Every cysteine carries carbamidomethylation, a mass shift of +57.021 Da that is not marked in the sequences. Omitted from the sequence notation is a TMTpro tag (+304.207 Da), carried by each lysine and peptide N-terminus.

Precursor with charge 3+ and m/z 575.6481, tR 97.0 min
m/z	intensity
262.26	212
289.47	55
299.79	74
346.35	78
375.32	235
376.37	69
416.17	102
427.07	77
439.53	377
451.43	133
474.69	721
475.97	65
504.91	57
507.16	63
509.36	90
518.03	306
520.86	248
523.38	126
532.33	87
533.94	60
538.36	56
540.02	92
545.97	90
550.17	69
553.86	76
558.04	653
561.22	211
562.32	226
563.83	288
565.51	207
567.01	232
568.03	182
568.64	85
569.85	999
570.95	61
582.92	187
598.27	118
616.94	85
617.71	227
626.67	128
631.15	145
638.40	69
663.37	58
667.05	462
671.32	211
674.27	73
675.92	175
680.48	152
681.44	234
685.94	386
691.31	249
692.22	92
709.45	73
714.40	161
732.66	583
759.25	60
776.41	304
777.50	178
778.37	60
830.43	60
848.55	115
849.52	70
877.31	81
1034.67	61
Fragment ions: y2 at 262.26, y3 at 375.32, y5 at 561.22, y8 at 848.55, y9 at 1034.67, y9(2+) at 518.03, b2 at 523.38, b4 at 691.31, b5(2+) at 439.53, b6(2+) at 474.69, b7(2+) at 532.33, b8(2+) at 582.92, b9(2+) at 626.67, b11(2+) at 732.66, b12(2+) at 776.41, precursor-H2O(3+) at 569.85, b4 M+1 at 692.22, y8 M+1 at 849.52
Proposed peptide: AFPAWADTSVLSR, 0.99
Formula: C73[13C]7H122N18[15N]2O22
Precursor mass error: +0.4 ppm
Cleavages seen: 10 of 12
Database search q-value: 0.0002
Taxon: Homo sapiens

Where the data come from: Material from Homo sapiens was analysed. The proteins underwent trypsin digestion. Precursors were fragmented using CID; instrument: Orbitrap Fusion Lumos. MS2 resolution: low (0.5 m/z tolerance).